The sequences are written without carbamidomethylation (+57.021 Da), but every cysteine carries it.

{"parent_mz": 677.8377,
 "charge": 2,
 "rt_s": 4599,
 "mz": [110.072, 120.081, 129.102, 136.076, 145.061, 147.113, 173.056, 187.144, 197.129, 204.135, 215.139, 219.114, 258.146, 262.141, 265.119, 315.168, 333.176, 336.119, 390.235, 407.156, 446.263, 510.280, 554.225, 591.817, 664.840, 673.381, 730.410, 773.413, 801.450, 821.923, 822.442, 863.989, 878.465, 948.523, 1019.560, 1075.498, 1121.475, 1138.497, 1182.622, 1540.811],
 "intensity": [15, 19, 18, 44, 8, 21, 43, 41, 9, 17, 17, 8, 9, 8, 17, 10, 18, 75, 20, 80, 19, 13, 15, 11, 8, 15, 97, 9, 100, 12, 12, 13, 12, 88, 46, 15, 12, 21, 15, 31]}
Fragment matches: y1 = 147.113 | y2 = 262.141 | y3 = 390.235 | y6 = 673.381 | y7 = 730.410 | y8 = 801.450 | y9 = 948.523 | y10 = 1019.560 | y10^2 = 510.280 | y11 = 1182.622 | y11^2 = 591.817 | b1 = 173.056 | b2 = 336.119 | b3 = 407.156 | b4 = 554.225 | y1-H2O = 129.102 | a1 = 145.061 | int(AF) = 219.114 | Imm-F = 120.081 | Imm-Y = 136.076
Best candidate: [+43.0058]-EYAFAGPSVKDK
P(correct): 90%
Mods: carbamylation on the N-terminus; Formula: C61H91N15O20; Explained intensity: 70%; Bonds covered: 9 of 11; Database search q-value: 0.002

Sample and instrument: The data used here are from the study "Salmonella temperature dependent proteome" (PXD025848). Source organism: Salmonella enterica subsp. enterica serovar Typhimurium str. 14028S. Recorded for this sample: strain: 14028s (NCTC 12023); genotype: wild type; material: whole cell lysate; treatment: growth temperature 20 °C; medium: LB medium. Enzyme used for proteolysis: trypsin. The spectra were recorded on Q Exactive.